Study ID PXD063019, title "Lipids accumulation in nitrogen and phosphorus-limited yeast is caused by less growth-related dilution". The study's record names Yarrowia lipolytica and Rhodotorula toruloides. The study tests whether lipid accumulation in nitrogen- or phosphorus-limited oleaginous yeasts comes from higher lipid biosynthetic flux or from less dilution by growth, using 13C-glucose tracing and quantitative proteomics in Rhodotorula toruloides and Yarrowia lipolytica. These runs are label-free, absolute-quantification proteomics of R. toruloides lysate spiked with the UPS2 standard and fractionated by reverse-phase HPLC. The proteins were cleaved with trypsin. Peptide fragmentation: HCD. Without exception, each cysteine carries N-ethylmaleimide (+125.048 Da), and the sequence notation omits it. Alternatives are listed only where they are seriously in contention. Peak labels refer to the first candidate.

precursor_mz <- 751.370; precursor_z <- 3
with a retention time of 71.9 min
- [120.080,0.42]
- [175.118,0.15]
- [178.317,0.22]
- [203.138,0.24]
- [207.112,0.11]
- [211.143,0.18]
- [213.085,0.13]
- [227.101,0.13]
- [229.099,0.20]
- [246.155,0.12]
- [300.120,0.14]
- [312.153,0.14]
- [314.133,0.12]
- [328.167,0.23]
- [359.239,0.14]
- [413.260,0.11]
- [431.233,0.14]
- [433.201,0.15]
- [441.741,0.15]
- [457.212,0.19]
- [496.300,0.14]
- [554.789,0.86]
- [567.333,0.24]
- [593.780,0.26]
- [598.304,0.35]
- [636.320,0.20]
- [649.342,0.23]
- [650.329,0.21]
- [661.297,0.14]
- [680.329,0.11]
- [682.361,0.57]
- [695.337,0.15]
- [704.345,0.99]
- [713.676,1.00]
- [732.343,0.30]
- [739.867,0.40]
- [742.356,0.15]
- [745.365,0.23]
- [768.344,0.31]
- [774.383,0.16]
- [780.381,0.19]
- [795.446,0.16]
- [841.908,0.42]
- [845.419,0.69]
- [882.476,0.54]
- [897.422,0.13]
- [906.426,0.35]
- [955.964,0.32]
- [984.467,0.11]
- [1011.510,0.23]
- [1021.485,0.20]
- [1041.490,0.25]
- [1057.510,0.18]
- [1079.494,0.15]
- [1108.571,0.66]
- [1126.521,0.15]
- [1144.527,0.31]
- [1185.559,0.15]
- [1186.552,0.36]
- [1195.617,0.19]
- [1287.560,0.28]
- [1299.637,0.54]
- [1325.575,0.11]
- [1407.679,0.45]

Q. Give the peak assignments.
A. [(175.118, "y(1) +R"), (246.155, "y(2) +A"), (359.239, "y(3) +L"), (496.300, "y(4) +H"), (567.333, "y(5) +A"), (682.361, "y(6) +D"), (795.446, "y(7) +L"), (882.476, "y(8) +S"), (441.741, "y(8)^2+"), (1011.510, "y(9) +E"), (1108.571, "y(10) +P"), (554.789, "y(10)^2+"), (598.304, "y(11)^2+ +S"), (1407.679, "y(13) +PD"), (704.345, "y(13)^2+"), (739.867, "y(14)^2+ +A"), (841.908, "y(16)^2+ +GF"), (906.426, "y(17)^2+ +E"), (955.964, "y(18)^2+ +V"), (1021.485, "y(19)^2+ +M"), (713.676, "y(20)^3+ +P"), (211.143, "b(2) +IP"), (774.383, "b(7)"), (845.419, "b(8) +A"), (1057.510, "b(10) +PD"), (1144.527, "b(11) +S"), (695.337, "y(13)-18^2+"), (897.422, "y(17)-18^2+"), (1126.521, "b(11)-18"), (745.365, "p-18^3+"), (213.085, "int PD"), (227.101, "int PE"), (229.099, "int PM"), (300.120, "int PDS"), (314.133, "int SPE"), (328.167, "int PMV"), (457.212, "int PMVE"), (661.297, "int PMVEGF"), (120.080, "immonium F")]

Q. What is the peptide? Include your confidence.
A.
#1 IPMVEGFAPDSPESLDAHLAR: firm, 99%